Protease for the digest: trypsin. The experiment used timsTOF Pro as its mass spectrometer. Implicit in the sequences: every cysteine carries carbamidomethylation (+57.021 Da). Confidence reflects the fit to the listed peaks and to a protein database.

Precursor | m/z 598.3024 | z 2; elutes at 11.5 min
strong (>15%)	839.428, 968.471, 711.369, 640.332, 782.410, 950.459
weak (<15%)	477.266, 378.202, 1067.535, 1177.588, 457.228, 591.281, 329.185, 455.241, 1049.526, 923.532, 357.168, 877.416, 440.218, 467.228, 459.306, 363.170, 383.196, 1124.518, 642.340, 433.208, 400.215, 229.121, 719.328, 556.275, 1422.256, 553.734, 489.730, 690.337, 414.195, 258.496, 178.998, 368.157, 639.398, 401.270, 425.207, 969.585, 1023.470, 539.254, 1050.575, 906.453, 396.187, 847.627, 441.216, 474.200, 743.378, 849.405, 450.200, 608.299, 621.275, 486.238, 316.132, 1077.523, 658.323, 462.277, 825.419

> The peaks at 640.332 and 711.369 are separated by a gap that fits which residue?
Peak-to-peak difference 71.037; matches alanine (A), residue mass 71.037.

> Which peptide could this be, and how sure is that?
#1 GAVEGAAYVSSGK 99%

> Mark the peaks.
229.121 is int VE | 363.170 is int GAAY | 378.202 is y4 | 383.196 is y8-NH3(2+) | 396.187 is b5-H2O | 414.195 is b5 | 467.228 is b6-H2O | 477.266 is y5 | 556.275 is b7 | 640.332 is y6 | 711.369 is y7 | 719.328 is b8 | 782.410 is y8 | 839.428 is y9 | 950.459 is y10-H2O | 968.471 is y10 | 1049.526 is y11-H2O | 1067.535 is y11

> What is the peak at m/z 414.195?
The ion b5 gives the peak at m/z 414.195; it corresponds to the first 5 residues (GAVEG), charge 1+.

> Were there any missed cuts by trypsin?
No.

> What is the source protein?
Peptidase C1A papain C-terminal domain-containing protein (L917_10703, W2KZW9), residues 149 to 161; number of other genes with the same peptide: 4.

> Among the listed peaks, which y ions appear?
y4, y5, y6, y7, y8, y9, y10 and y11.